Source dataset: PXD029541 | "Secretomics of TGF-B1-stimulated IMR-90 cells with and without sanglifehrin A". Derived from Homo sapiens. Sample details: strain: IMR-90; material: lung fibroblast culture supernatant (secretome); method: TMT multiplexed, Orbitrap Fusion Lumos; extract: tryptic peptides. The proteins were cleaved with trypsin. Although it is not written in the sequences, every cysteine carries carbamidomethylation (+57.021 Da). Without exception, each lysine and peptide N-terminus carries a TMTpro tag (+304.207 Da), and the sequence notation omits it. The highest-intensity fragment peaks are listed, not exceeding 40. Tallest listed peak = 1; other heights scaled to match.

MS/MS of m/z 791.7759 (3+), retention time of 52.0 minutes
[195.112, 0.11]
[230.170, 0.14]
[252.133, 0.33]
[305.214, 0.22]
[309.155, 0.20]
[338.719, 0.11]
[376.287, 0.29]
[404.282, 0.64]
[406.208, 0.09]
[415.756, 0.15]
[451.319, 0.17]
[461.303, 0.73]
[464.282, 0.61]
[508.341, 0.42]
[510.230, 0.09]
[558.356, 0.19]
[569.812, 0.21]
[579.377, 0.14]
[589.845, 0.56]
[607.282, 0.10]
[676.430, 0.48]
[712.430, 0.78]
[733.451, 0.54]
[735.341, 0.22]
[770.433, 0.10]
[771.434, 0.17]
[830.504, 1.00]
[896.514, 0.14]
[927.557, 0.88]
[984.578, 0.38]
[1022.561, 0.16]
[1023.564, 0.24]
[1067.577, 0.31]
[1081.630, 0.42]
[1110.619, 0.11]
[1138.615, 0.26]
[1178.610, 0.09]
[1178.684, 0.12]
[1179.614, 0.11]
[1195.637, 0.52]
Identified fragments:
- y1, 451.319
- y2, 508.341
- y3, 579.377
- y4, 676.430
- y4^2, 338.719
- y5, 733.451
- y6, 830.504
- y6^2, 415.756
- y7, 927.557
- y7^2, 464.282
- y8, 984.578
- y9, 1081.630
- y10, 1178.684
- y10^2, 589.845
- b1, 404.282
- b2, 461.303
- b3, 558.356
- b5, 712.430
- b7, 896.514
- b9, 1067.577
- b10, 1138.615
- b11, 1195.637
- b11-17, 1178.610
- a1, 376.287
- a10, 1110.619
- internal PP, 195.112
- internal GPP, 252.133
- internal GPPG, 309.155
- internal PGPPG, 406.208
- internal PGPSGN, 510.230
- cleaved tag, 305.214
- b11-17 isotope, 1179.614
First choice: VGPPGPSGNAGPPGPPGPAGK (confidence 99%)
Modified residues: only the fixed ones | Chemical formula: C94[13C]14H171N25[15N]4O30 | Calculated mass: 2372.3098 Da | Mass error: -1.6 ppm | Intensity explained: 89% | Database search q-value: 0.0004 | From protein: Collagen alpha-1(I) chain (COL1A1, P02452) | Residues: 883-903 | Observed mass: 2372.306 Da | Residues whose order the peaks leave open: P4-G5, P6-S7, G8-N9